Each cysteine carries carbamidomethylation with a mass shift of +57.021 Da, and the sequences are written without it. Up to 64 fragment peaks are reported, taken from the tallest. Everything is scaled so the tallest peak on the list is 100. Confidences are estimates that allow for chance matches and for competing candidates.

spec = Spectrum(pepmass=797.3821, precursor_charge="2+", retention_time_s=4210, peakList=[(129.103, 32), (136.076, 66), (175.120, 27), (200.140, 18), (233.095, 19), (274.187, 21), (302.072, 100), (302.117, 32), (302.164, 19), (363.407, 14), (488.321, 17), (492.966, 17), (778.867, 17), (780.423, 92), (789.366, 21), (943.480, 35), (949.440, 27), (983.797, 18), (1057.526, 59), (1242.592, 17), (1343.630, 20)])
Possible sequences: {"YSTGQNYYETIVR": "firm"}
PTMs: none | Formula: C71H104N18O24 | Mass error: +1.6 ppm | Share of listed intensity explained: 51% | Cleavages seen: 7 of 12 | Protein's organism: Liquorilactobacillus hordei | Stretches of unproven order: Y1-T3, G4-Q5, Y8-E9, T10-I11
Peak assignments:
- 136.08: imm. Y
- 175.12: y1
- 233.10: b2-H2O
- 274.19: y2
- 488.32: y4
- 780.42: y6
- 943.48: y7
- 1057.53: y8
- 1242.59: y10

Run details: Sample details: organism: Liquorilactobacillus hordei; strain: TMW 1.1822; material: whole culture cells; treatment: none (single culture); time: 10 hour; medium: water kefir medium. Protein digestion was performed with trypsin. Tandem mass spectra were obtained on Q Exactive HF by means of HCD fragmentation.